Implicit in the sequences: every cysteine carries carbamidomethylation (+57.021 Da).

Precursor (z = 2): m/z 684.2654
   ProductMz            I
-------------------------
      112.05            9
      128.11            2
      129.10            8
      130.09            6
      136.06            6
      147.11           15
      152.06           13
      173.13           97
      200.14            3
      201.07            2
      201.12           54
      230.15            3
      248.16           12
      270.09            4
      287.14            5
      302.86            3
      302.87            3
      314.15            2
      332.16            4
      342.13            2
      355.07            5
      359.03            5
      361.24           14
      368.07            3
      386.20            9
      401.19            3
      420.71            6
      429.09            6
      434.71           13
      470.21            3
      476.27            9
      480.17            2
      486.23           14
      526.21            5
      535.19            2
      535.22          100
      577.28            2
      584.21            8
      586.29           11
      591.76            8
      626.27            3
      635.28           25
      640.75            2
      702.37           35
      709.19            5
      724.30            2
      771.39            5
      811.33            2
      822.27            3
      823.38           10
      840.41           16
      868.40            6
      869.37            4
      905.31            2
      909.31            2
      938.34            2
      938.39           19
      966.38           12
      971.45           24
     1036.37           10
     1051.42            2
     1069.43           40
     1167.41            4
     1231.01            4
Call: SLMS(+79.97)S(+79.97)PEDLTK (0.99)
Modified residues: phosphorylation on S4 and phosphorylation on S5; Theoretical neutral mass: 1366.5129 Da; Protein: Microtubule-associated protein 1B (MAP1B, P46821); Protein positions: 828-838; Observed mass: 1366.516 Da; Order not shown by the fragments: P6-E7
Annotation:
- 129.10: y1-H2O
- 130.09: y1-NH3
- 147.11: y1
- 173.13: a2
- 201.12: b2
- 230.15: y2-H2O
- 248.16: y2
- 314.15: b3-H2O
- 332.16: b3
- 342.13: internal-PED
- 361.24: y3
- 386.20: y7-H3PO4²⁺
- 401.19: b4-H3PO4
- 476.27: y4
- 535.22: y9-H3PO4²⁺
- 584.21: y9²⁺
- 591.76: y10-H3PO4²⁺
- 635.28: p-H3PO4²⁺
- 640.75: y10²⁺
- 702.37: y6
- 771.39: y7-H3PO4
- 869.37: y7
- 909.31: b8-H3PO4
- 938.39: y8-H3PO4
- 1036.37: y8
- 1069.43: y9-H3PO4
- 1167.41: y9

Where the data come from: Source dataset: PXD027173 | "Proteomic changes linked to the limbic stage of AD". The sample was obtained from Homo sapiens. Conditions of this sample: material: brain tissue, entorhinal cortex; clinical group: Alzheimer's disease (Braak stage III-IV); extract: Fe(III)-IMAC phosphopeptide enrichment. Protein cleavage by trypsin. Spectra were acquired by HCD fragmentation; the instrument was Q Exactive HF.